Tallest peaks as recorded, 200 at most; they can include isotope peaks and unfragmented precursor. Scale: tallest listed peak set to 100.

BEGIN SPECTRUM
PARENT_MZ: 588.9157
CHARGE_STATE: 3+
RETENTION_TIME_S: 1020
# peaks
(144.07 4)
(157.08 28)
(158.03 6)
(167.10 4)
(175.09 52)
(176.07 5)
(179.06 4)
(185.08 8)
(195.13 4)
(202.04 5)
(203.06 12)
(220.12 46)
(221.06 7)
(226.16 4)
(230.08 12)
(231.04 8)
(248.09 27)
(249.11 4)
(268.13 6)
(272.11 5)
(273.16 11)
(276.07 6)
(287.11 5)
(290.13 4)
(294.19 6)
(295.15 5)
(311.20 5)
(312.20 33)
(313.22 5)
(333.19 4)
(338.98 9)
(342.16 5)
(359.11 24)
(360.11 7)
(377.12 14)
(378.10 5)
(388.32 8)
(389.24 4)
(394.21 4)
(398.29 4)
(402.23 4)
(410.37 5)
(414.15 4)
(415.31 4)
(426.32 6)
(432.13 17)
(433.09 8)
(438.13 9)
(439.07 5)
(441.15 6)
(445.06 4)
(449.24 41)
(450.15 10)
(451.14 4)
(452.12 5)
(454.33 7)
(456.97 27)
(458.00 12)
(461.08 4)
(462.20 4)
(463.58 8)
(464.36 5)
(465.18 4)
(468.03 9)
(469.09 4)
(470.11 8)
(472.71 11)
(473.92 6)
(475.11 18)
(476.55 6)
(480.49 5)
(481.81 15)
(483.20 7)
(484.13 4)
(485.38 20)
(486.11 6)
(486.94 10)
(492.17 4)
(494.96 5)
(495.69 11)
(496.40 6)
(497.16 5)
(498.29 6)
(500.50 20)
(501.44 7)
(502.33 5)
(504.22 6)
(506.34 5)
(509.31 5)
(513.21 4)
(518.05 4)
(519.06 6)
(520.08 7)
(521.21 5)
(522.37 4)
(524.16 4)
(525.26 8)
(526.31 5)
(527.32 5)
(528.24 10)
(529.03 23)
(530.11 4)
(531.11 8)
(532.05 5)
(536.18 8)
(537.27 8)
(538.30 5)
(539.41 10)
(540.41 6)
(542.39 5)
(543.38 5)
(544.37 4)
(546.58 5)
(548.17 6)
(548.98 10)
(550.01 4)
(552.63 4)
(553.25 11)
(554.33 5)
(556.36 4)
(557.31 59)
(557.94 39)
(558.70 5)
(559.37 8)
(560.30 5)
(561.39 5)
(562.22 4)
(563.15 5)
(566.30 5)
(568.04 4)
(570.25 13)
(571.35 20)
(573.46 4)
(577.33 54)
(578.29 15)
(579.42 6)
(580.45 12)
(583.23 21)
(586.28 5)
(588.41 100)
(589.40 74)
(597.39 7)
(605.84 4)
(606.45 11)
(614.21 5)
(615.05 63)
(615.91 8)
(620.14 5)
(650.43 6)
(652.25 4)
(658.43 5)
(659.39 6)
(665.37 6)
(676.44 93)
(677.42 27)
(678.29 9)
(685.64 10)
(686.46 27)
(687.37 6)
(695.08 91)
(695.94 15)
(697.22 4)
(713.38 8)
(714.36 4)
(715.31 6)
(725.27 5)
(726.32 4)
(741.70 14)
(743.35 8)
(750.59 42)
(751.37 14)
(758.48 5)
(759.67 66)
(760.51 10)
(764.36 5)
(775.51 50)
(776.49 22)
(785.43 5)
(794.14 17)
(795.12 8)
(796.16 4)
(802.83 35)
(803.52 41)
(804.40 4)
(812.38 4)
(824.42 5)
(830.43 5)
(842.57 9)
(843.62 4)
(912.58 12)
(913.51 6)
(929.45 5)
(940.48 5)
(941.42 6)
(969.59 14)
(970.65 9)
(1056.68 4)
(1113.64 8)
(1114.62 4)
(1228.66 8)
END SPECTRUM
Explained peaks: y1 +R (175.09); y2 +H (312.20); y3 +H (449.24); y4 +Q (577.33); y5 +V (676.44); y6 +V (775.51); y6++ (388.32); y7 +H (912.58); y7++ (456.97); y8 +G (969.59); y9++ +S (529.03); y10 +G (1113.64); y10++ (557.31); y11 +D (1228.66); y11++ (615.05); y12++ +C[Carbamidomethyl] (695.08); y13++ +E (759.67); y14++ +S (802.83); b2 +C[Carbamidomethyl]S (248.09); b3 +E (377.12); b5 +C[Carbamidomethyl]D (652.25); b9++ (495.69); b2-H2O (230.08); b3-H2O (359.11); a2 (220.12); y1-H2O or y2++ (157.08); y8++ or b13+++ (485.38); p-H2O+++ (583.23); b3-H2O iso1 (360.11); y3 iso1 (450.15); y4 iso1 (578.29); y5 iso1 (677.42); y6 iso1 (776.49); y7 iso1 (913.51); y8 iso1 (970.65); y10 iso1 (1114.62)
Possible identities:
#1 C[Carbamidomethyl]SEC[Carbamidomethyl]DGSGHVVQHHR [confident, 99%]
PTMs: carbamidomethylation on C1 and carbamidomethylation on C4 | Bonds covered: 14 of 14 | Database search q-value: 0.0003 | Organism: Trypanosoma brucei | Neutral mass: 1763.725 Da | Order not fixed by the main ion series: none

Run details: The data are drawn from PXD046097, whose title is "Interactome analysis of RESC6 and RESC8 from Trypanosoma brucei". Sample from Trypanosoma brucei. Sample details: strain: procyclic form 29-13; material: mitochondrial extract; extract: streptavidin pulldown of biotinylated proteins; genotype: RESC6-TurboID, RESC14 RNAi. Proteins were cut into peptides with trypsin. Acquired on Orbitrap Fusion Lumos with HCD. Low-resolution MS/MS; allow 0.5 m/z on fragment masses.